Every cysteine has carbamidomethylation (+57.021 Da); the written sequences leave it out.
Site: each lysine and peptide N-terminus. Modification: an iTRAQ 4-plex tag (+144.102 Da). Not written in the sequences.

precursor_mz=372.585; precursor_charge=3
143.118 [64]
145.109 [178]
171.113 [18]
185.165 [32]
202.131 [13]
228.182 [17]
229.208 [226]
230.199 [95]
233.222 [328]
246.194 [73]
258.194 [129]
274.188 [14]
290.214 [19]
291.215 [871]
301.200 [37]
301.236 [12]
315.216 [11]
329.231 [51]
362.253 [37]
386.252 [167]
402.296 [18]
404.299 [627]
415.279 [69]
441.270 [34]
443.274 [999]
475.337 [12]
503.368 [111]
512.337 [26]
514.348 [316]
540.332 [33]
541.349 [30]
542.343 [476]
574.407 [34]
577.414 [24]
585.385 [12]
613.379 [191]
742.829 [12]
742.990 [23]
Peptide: LAGGVAVIK
Reliability: near certain
Alternatives: none
Calculated mass: 1114.7318 Da | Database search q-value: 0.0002 | Measured neutral mass: 1114.733 Da
Ions assigned:
143.118 [64] "int(VA-28)"
145.109 [178] "whole tag"
171.113 [18] "int(VA)"
185.165 [32] "unknown"
202.131 [13] "unknown"
228.182 [17] "unknown"
229.208 [226] "unknown"
230.199 [95] "a1"
233.222 [328] "unknown"
246.194 [73] "unknown"
258.194 [129] "b1"
274.188 [14] "y1-17"
290.214 [19] "unknown"
291.215 [871] "y1"
301.200 [37] "unknown"
301.236 [12] "a2"
315.216 [11] "unknown"
329.231 [51] "b2"
362.253 [37] "unknown"
386.252 [167] "b3"
402.296 [18] "unknown"
404.299 [627] "y2"
415.279 [69] "a4"
441.270 [34] "unknown"
443.274 [999] "b4"
475.337 [12] "unknown"
503.368 [111] "y3"
512.337 [26] "unknown"
514.348 [316] "a5"
540.332 [33] "unknown"
541.349 [30] "unknown"
542.343 [476] "b5"
574.407 [34] "y4"
577.414 [24] "unknown"
585.385 [12] "a6"
613.379 [191] "b6"
742.829 [12] "unknown"
742.990 [23] "unknown"

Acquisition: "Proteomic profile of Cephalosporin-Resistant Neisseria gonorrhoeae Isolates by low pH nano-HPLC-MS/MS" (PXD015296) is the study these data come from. The sample was obtained from Neisseria gonorrhoeae. The study compares the whole-cell proteomes of three extended-spectrum cephalosporin-resistant Neisseria gonorrhoeae clinical isolates with the susceptible reference strain ATCC 49226 to explore resistance mechanisms. All four strains were labelled with iTRAQ 4plex, mixed, and fractionated by high-pH reversed-phase chromatography before low-pH nano-LC-MS/MS. Experimental condition: material: cells; medium: GC agar; time: 20 h growth; extract: whole-cell lysate, tryptic peptides; itraq channels: reference strain ATCC 49226 (114) and three cephalosporin-resistant clinical isolates (115, 116, 117). The digest was prepared with trypsin. What were the spectra measured on? Q Exactive.